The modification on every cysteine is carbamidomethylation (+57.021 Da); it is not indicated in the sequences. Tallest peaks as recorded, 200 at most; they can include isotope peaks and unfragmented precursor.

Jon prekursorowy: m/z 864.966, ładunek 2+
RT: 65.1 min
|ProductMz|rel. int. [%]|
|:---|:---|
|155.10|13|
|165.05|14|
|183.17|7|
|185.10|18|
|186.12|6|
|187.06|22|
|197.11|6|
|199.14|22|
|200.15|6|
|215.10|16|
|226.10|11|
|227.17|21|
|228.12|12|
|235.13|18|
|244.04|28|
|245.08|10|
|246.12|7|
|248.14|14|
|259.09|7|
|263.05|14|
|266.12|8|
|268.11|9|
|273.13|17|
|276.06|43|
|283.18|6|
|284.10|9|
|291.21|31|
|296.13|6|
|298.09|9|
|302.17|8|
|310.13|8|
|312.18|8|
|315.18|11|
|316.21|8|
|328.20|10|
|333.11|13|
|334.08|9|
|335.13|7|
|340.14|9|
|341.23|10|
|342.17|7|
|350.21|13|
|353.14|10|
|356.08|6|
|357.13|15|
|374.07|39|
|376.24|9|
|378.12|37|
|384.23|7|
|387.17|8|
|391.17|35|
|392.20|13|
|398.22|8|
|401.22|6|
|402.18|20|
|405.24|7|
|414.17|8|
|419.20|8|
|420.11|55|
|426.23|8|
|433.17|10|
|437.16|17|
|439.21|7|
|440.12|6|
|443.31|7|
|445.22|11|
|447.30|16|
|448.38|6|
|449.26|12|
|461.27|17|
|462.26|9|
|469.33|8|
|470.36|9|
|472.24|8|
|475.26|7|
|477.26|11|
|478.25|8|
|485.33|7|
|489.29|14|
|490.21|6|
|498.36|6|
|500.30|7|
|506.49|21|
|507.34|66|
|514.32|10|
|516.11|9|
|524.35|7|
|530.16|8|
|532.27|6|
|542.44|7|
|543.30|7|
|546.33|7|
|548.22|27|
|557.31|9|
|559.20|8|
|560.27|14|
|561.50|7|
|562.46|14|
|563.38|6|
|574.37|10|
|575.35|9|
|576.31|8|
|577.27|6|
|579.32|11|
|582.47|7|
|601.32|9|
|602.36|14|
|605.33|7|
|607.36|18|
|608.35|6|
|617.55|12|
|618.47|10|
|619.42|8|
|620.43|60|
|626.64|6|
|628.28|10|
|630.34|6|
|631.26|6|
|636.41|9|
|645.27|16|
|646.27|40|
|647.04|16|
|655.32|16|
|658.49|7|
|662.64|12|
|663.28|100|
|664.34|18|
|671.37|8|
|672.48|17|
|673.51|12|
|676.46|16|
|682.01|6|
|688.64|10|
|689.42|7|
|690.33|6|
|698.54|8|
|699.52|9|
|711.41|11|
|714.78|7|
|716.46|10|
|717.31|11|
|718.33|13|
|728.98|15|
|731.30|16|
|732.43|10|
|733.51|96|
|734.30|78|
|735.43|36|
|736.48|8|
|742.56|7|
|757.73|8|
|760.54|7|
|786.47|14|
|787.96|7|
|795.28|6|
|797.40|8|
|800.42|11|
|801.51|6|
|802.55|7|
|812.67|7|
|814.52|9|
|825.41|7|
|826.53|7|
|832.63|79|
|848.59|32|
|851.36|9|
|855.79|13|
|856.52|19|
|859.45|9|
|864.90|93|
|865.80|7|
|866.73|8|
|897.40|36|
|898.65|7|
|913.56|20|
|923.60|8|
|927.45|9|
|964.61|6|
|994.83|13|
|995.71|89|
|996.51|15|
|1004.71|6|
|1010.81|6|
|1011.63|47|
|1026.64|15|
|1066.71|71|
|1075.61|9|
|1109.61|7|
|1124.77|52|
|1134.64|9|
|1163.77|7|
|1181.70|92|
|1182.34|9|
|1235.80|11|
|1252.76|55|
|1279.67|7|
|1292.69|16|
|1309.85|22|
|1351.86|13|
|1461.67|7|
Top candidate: DVYVQLYLQHLTAR[Label:13C(6)15N(4)]
Confidence: 0.99
Calculated mass: 1727.9234 Da
Explained intensity: 13%
Protein's organism: Homo sapiens
Residues the ladder does not order: D1-V2, L8-Q9, T12-A13
Marked peaks: 185.10 y1 | 187.06 a2 | 197.11 b2-18 | 215.10 b2 | 350.21 a3 | 357.13 y3 | 378.12 b3 | 449.26 a4 | 470.36 y4 | 477.26 b4 | 506.49 y8^2 | 605.33 b5 | 607.36 y5 | 608.35 y5 13C | 676.46 y11^2 | 848.59 y7 | 1011.63 y8 | 1124.77 y9 | 1252.76 y10 | 1351.86 y11

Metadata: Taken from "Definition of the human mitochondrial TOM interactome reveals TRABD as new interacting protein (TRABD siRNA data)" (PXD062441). Biological source: Homo sapiens. Conditions of this sample: strain: HEK293 Flp-In T-REx; material: whole cell lysate; medium: SILAC DMEM high glucose with 10% dialyzed FBS; time: 72 h after siRNA transfection; silac mix: TRABD siRNA versus non-targeting siRNA. Protease for the digest: trypsin. The measurements used Orbitrap Ascend as the mass spectrometer and HCD for fragmentation. Fragment m/z values are accurate only to about 0.5.